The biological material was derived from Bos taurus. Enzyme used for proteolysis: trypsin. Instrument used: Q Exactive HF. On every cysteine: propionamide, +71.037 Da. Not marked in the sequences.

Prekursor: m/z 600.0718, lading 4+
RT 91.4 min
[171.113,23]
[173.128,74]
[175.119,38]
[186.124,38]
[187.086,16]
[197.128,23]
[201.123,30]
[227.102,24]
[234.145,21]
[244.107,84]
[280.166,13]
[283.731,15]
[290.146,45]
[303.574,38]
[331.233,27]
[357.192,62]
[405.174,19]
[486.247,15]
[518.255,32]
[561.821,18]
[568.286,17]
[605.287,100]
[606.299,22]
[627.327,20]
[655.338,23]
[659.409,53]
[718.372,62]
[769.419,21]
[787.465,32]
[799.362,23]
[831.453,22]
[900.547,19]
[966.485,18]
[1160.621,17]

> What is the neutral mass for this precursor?
The expression (m/z − 1.00728) × 4 evaluates to 2396.258 Da.

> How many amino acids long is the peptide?
It has 21 residues.

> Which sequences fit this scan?
GWILPEMPSLITDILLSLDDR (0.99)

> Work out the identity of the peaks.
605.287	y5
244.107	b2
173.128	int(SL-CO)
718.372	y6
357.192	b3
290.146	y2
175.119	y1
518.255	y4
201.123	int(SL)
227.102	int(PE)
831.453	y7
405.174	y3
1160.621	y10

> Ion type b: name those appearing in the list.
b2 and b3.

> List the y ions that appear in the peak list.
y1, y2, y3, y4, y5, y6, y7 and y10.